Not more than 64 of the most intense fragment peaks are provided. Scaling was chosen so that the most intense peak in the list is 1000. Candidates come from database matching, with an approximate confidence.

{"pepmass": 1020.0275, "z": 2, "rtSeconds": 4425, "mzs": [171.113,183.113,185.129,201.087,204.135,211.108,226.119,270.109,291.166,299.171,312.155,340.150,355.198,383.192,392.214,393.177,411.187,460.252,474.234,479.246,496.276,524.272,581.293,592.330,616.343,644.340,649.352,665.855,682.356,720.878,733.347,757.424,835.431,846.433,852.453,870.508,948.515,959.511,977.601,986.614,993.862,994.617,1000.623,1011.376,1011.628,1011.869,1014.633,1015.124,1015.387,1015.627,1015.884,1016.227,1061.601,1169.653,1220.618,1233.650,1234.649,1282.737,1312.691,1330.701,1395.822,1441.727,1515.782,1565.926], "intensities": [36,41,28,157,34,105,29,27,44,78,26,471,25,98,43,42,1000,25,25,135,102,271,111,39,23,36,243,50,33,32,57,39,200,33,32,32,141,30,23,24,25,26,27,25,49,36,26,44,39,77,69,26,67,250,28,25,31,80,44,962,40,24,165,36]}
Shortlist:
1. (-17.03)-QVEALGQPGDILWGLSTSGK	firm, 99%
Molecular formula: C91H143N23O30
Precursor mass error: +1.6 ppm
Share of listed intensity explained: 79%
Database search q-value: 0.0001
Protein's organism: Synechocystis sp.
Precursor neutral mass: 2038.040 Da
Order not shown by the fragments: Q1-V2, G9-D10, G19-K20
Explained peaks:
171.113,internal LG
183.113,a2
185.129,internal AL
201.087,internal EA
204.135,y2
211.108,b2
226.119,internal QP
270.109,internal PGD
291.166,y3
299.171,internal LGQ
312.155,a3
340.150,b3
383.192,a4
392.214,y4
393.177,b4-H2O
411.187,b4
479.246,y5
496.276,a5
524.272,b5
581.293,b6
592.330,y6
649.352,y7
665.855,y13²⁺
682.356,internal PGDILW
720.878,y14-H2O²⁺
835.431,y8
948.515,y9
1061.601,y10
1233.650,y12
1234.649,y12 13C
1312.691,y13-H2O
1330.701,y13
1441.727,y14-NH3
1515.782,y15
Probable co-eluting peptide: TPQFGLLLPILLGTDGQQK, charge 2, m/z 1020.08; its peaks: y4 460.252, b4 474.234, b6 644.340, y7 733.347, b7 757.424, y8 846.433, b8 870.508, y9 959.511, y11 1169.653, y12 1282.737, y13 1395.822, y15 1565.926

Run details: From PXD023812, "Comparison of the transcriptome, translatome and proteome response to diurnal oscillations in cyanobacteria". Sample source (organism): Synechocystis sp. PCC 6803 substr. GT-I. Protease for the digest: trypsin. Acquired on Q Exactive HF with HCD.